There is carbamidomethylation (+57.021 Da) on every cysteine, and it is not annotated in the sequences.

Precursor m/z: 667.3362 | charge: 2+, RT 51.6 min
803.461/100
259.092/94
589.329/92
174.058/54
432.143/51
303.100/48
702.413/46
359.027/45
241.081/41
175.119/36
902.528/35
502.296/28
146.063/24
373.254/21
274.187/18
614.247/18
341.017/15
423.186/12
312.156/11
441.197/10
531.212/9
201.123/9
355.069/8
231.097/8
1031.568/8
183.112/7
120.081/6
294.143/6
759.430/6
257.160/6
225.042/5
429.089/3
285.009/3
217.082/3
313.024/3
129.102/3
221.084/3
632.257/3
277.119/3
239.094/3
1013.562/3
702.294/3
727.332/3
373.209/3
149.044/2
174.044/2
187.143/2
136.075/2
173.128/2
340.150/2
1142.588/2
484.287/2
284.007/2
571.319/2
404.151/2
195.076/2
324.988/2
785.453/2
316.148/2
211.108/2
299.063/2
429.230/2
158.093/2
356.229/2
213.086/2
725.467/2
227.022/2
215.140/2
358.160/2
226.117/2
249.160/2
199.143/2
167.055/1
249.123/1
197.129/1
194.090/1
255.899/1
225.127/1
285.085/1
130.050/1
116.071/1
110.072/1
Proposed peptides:
  [Acetyl]-MEEVTLSEVVR	very high
PTMs: acetylation on the N-terminus
Error: -1.3 ppm
Protein: Protein FAM170A (FAM170A, A1A519)
Protein's organism: Homo sapiens
Observed mass: 1332.658 Da
Residues the ladder does not order: none
Explained peaks:
y7: 803.461
int. EE: 259.092
y5: 589.329
b1: 174.058
b3: 432.143
b2: 303.100
y6: 702.413
int. EE-H2O: 241.081
y1: 175.119
y8: 902.528
y4: 502.296
a1: 146.063
y3: 373.254
y2: 274.187
b5-H2O: 614.247
b4: 531.212
int. VT: 201.123
int. EE-CO: 231.097
y9: 1031.568
int. VT-H2O: 183.112
y2-NH3: 257.160
int. SE: 217.082
b5: 632.257
y9-H2O: 1013.562
b6-H2O: 727.332
int. TL-CO: 187.143
int. VT-CO: 173.128
int. EEV-H2O: 340.150
y4-H2O: 484.287
y5-H2O: 571.319
a3: 404.151
y7-H2O: 785.453
int. SEV: 316.148
y1-NH3: 158.093
y3-NH3: 356.229
int. TL: 215.140
int. EEV: 358.160
int. VV: 199.143
int. TL-H2O: 197.129

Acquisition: Derived from Homo sapiens. Cleavage enzyme: trypsin. Precursors were fragmented using HCD.